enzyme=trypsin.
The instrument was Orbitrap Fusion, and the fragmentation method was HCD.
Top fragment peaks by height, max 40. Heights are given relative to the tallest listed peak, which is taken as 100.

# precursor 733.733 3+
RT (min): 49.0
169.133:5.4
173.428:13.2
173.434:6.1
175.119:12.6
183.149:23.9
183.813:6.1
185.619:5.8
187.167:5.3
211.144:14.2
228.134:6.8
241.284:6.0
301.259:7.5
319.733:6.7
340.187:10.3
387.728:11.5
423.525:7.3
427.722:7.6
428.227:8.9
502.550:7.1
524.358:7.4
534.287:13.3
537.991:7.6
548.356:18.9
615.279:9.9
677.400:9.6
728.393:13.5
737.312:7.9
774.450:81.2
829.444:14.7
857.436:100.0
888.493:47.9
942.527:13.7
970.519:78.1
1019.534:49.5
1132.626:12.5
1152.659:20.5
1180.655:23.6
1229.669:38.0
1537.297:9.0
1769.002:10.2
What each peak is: y1 175.119, y4 548.356, y5 677.400, y6 774.450, y6 2+ 387.728, y7 888.493, y8 1019.534, y9 1132.626, y10 1229.669, b6 728.393, b7 857.436, b8 970.519, b9 2+ 534.287, b10 1180.655, a7 829.444, a8 942.527, a10 1152.659, int(LP-CO) 183.149, int(LP) 211.144, int(ELP) 340.187
Peptide call: ELRESIELPLMNPELFIR (moderate, 75%); else ELRESIELPLMNPELFLR (very weak, 20%)
Precursor neutral mass: 2198.177 Da